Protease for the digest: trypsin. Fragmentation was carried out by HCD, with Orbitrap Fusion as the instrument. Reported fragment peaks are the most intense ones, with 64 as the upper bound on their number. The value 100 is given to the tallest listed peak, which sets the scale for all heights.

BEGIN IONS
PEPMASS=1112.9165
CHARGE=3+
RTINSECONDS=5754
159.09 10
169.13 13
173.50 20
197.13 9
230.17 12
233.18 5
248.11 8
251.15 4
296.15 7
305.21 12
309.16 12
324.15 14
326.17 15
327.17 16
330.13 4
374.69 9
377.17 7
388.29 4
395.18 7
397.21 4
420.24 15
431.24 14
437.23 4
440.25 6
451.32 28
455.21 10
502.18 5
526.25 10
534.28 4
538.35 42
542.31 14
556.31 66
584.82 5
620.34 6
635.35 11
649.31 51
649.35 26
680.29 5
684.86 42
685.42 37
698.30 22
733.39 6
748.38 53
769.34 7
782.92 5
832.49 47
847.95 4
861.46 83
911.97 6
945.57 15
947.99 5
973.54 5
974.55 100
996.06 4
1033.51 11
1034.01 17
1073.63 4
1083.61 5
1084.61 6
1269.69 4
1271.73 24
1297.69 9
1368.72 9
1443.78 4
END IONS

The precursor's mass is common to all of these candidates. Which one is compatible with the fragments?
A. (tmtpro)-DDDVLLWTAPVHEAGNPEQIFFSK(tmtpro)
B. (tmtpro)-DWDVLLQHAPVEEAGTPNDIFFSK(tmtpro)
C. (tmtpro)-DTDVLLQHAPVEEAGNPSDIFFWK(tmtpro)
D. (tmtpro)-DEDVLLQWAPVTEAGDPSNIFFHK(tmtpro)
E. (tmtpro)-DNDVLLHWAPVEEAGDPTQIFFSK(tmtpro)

E

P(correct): 99%
Peak assignments:
imm. W 159.09
internal-PV-CO 169.13
internal-PV 197.13
internal-LH 251.15
internal-HW-CO 296.15
cleaved tag 305.21
internal-PTQ-H2O 309.16
internal-HW 324.15
internal-PVE 326.17
internal-PTQ 327.17
internal-EEA 330.13
internal-HWA 395.18
internal-APVE 397.21
b1 420.24
internal-LHW 437.23
internal-PTQI 440.25
y1 451.32
internal-PVEE 455.21
internal-PVEEA 526.25
b2 534.28
y2 538.35
b7++ 556.31
b3 649.31
b8++ 649.35
b9++ 684.86
y3 685.42
b10++ 733.39
b4 748.38
b11++ 782.92
y4 832.49
b5 861.46
b13++ 911.97
y5 945.57
b6 974.55
b16++ 1033.51
b16++ 13C 1034.01
y6 1073.63
a8 1269.69
y8 1271.73
b8 1297.69
b9 1368.72
y10 1443.78